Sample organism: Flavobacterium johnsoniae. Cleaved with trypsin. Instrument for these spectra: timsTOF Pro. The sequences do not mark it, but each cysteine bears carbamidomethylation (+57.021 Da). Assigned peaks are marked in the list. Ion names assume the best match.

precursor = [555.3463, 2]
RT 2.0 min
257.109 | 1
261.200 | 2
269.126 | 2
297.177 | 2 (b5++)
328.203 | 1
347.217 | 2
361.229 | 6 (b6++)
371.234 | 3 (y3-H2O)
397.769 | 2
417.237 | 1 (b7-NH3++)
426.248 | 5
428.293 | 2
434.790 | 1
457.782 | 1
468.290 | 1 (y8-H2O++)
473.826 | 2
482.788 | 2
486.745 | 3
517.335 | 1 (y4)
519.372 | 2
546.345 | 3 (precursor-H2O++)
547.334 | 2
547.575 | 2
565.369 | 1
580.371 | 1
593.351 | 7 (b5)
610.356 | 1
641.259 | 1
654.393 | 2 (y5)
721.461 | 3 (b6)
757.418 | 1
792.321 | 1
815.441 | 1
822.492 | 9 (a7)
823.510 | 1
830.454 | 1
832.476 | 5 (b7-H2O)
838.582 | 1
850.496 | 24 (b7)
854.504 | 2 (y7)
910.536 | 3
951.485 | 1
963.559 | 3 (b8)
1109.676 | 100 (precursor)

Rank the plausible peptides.
RVTVHKEIK
Conf.: 99%

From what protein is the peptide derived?
Large ribosomal subunit protein bL33 (rpmG, A5F9Z0), residues 52 to 60.

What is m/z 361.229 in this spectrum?
Peak at m/z 361.229, assigned b6++: the first 6 residues (RVTVHK), charge 2+.

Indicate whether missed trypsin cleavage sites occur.
2 left uncut: after R1 and K6.

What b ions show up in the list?
b5, b6, b7 and b8.